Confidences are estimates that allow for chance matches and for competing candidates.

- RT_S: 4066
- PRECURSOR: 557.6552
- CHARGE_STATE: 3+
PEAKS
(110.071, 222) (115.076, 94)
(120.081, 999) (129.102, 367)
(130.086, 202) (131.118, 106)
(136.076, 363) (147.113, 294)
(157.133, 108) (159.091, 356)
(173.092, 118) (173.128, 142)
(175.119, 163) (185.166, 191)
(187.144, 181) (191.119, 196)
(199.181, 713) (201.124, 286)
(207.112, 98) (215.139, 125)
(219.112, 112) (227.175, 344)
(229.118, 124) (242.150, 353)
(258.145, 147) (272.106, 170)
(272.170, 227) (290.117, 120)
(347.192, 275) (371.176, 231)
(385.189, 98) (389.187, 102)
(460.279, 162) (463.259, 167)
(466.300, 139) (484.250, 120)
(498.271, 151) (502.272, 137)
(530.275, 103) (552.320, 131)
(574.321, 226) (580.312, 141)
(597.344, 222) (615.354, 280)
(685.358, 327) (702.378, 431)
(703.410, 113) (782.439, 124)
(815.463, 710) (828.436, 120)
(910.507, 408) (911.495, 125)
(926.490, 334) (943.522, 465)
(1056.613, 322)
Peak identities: 129.102 y1-H2O+; 130.086 y1-NH3+; 147.113 y1+; 173.128 int(TV-CO); 199.181 a2+; 201.124 int(TV); 227.175 b2+; 242.150 int(IQ); 258.145 y2-H2O+; 272.106 int(GMT-H2O); 290.117 int(GMT); 347.192 y3+; 389.187 int(GMTV); 460.279 y4+; 463.259 y8-H2O++; 484.250 int(QLQN); 498.271 b5-H2O+; 574.321 y5+; 597.344 b6-H2O+; 615.354 b6+; 685.358 y6-NH3+; 702.378 y6+; 815.463 y7+; 926.490 y8-NH3+; 943.522 y8+; 1056.613 y9+
Likeliest peptide: IIGMTVIQLQNIAEK
Match confidence: 99%
Chemical formula: C74H131N19O22S | Precursor mass error: +0.1 ppm | Backbone bonds with an ion: 9 of 14 | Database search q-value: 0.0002 | Measured neutral mass: 1669.944 Da | Order taken from the database: G3-V6, A13-E14

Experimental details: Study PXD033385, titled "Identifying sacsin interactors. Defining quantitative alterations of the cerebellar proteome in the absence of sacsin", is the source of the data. The study's record names Homo sapiens and Mus musculus. Conditions of this sample: strain: C57BL/6; material: cerebellum; genotype: Sacs knockout; extract: whole tissue lysate (8 M urea); method: Orbitrap Exploris 480. The proteins had been digested by trypsin. The technique used to fragment the peptides was HCD.